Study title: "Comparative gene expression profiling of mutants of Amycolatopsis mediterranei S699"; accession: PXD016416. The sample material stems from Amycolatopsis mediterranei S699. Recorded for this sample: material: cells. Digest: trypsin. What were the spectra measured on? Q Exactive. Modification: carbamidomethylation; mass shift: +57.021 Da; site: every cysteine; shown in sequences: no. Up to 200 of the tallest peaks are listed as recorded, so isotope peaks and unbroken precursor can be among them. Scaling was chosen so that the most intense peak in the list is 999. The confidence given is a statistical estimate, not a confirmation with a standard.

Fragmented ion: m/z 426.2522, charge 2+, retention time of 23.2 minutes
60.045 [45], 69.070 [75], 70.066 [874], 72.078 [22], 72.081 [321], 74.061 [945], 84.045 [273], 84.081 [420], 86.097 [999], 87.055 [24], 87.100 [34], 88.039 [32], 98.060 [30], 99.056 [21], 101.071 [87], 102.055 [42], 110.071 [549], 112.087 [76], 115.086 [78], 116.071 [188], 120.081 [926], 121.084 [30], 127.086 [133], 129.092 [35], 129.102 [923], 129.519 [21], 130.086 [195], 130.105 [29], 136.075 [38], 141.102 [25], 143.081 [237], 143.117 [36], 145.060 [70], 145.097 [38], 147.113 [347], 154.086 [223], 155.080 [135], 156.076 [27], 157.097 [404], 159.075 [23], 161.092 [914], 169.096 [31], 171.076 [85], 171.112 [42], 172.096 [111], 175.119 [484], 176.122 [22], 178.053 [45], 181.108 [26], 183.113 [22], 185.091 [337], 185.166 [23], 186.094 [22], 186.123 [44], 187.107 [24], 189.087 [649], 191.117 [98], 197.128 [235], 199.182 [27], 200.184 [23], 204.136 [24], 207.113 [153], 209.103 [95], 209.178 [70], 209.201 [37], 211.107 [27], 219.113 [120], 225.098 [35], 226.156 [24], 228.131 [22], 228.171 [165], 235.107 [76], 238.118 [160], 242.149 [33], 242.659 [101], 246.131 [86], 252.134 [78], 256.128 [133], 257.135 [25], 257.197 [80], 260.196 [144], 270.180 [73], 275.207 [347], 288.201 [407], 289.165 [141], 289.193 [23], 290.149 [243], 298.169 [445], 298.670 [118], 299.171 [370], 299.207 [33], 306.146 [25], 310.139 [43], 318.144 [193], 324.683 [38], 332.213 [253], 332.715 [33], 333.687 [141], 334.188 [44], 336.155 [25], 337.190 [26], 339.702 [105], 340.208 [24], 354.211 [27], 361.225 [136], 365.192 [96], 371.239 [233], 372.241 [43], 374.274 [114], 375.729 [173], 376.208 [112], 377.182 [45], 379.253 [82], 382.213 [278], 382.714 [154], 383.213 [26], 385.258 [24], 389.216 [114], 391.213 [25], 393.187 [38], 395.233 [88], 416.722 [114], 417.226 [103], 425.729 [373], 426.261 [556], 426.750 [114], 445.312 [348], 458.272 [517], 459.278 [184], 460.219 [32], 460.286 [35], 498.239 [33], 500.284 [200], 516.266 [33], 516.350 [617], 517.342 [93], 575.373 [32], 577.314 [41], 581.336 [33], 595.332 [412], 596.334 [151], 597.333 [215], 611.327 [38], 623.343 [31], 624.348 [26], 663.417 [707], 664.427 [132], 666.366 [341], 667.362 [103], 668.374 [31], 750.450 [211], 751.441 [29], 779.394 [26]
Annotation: 147.113 -> y1, 275.207 -> y2, 374.274 -> y3, 445.312 -> y4, 516.350 -> y5, 663.417 -> y6, 332.213 -> y6^2, 750.450 -> y7, 375.729 -> y7^2, 189.087 -> b2, 336.155 -> b3, 129.102 -> y1-18, 130.086 -> y1-17, 257.197 -> y2-18, 171.076 -> b2-18, 318.144 -> b3-18, 460.219 -> b5-18, 74.061 -> a1, 161.092 -> a2, 242.149 -> internal AAV, 290.149 -> internal FAA, 299.207 -> internal AVK, 306.146 -> internal SFA, 377.182 -> internal SFAA, 389.216 -> internal FAAV, 60.045 -> S immonium, 72.081 -> V immonium, 84.081 -> K-17 immonium, 120.081 -> F immonium, 121.084 -> F immonium+i, 130.105 -> y1-18+i, 332.715 -> y6^2+i, 664.427 -> y6+i
Best match: TSFAAVKK - 99%
Theoretical neutral mass: 850.4913 Da
Bonds covered: 7 of 7
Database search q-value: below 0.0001
Organism: Amycolatopsis mediterranei
Neutral mass: 850.490 Da